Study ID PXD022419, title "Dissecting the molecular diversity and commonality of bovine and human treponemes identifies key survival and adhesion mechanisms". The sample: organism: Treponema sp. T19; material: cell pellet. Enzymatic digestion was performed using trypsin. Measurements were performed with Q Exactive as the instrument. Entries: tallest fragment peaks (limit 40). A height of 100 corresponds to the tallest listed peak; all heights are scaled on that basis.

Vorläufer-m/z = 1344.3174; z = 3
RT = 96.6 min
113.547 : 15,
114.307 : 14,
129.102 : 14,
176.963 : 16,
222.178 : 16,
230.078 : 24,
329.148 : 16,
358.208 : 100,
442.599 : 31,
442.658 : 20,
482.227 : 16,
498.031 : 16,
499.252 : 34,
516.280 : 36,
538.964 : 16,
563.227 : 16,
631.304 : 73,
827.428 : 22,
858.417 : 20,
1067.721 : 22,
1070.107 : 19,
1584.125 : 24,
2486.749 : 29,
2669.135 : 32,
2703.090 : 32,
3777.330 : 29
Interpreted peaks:
ion	m/z
y3 +PNK	358.208
y5 +GT	516.280
y6 +D	631.304
b5	499.252
b8 +NTI	827.428
y1-H2O	129.102
b5-NH3	482.227
internal DN	230.078
internal VDN	329.148
What it could be:
1. AVDNVNTIIAEELEGMDALEQAEIDQTM[+15.9949]LNLDGTPNK [0.35]
2. AVDNVNTIIAEELEGM[+15.9949]DALEQAEIDQTMLNLDGTPNK [0.25]